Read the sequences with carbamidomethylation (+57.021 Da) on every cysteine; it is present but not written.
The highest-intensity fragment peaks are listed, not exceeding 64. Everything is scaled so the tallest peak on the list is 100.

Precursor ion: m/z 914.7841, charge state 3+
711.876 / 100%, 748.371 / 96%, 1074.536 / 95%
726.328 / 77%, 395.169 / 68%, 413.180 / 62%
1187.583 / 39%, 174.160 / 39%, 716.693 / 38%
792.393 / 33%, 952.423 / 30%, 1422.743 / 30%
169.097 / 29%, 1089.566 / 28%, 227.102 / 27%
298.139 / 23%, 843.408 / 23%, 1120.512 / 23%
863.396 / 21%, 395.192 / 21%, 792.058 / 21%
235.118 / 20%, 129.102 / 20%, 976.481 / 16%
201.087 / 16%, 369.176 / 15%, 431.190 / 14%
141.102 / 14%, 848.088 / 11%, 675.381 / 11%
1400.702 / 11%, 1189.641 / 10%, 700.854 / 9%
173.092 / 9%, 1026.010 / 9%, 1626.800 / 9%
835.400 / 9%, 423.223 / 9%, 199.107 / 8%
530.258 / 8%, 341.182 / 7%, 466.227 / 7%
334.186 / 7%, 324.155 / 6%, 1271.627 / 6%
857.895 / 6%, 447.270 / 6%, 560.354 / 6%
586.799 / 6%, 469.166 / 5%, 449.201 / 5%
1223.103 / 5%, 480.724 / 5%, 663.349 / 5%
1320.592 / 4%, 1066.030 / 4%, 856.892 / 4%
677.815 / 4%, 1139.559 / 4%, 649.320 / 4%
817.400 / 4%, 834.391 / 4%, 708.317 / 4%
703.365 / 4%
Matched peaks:
y6: 748.371
y7: 863.396
y8: 976.481
y9: 1089.566
y11(2+): 663.349
y12: 1422.743
y12(2+): 711.876
y18(2+): 1026.010
y19(2+): 1074.536
y21(2+): 1187.583
y22(2+): 1223.103
y23(2+): 1271.627
y23(3+): 848.088
b2: 201.087
b3: 298.139
b4: 369.176
b5: 466.227
b13: 1320.592
y12-17(2+): 703.365
y19-17(2+): 1066.030
a2: 173.092
a4: 341.182
internal PA-28: 141.102
internal PA: 169.097
internal EP-28: 199.107
internal EP: 227.102
internal PH: 235.118
internal PEP: 324.155
internal PHV: 334.186
internal EPAP: 395.192
internal PPLD: 423.223
internal PHVL: 447.270
internal PHVLL: 560.354
internal PEPPLD: 649.320
internal PHVLLD: 675.381
Leading candidate: AEPAPEPPLDTSDPHVLLDPANYQR - very strong, 99%
Modified residues: none; Mass error: +0.3 ppm; Matched intensity: 56%; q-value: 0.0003; Protein match: Glycogenin glucosyltransferase (CAALFM_C101360CA, A0A1D8PCG4); Organism: Candida albicans; Measured neutral mass: 2741.330 Da

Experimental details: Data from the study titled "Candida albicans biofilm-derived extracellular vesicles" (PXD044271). Species of origin: Candida albicans. Sample conditions: strain: SC5314; material: biofilm-derived extracellular vesicles; medium: RPMI 1640 with HEPES; time: 48 h biofilm growth. The peptides result from digestion with trypsin. The mass spectrometer was Q Exactive HF.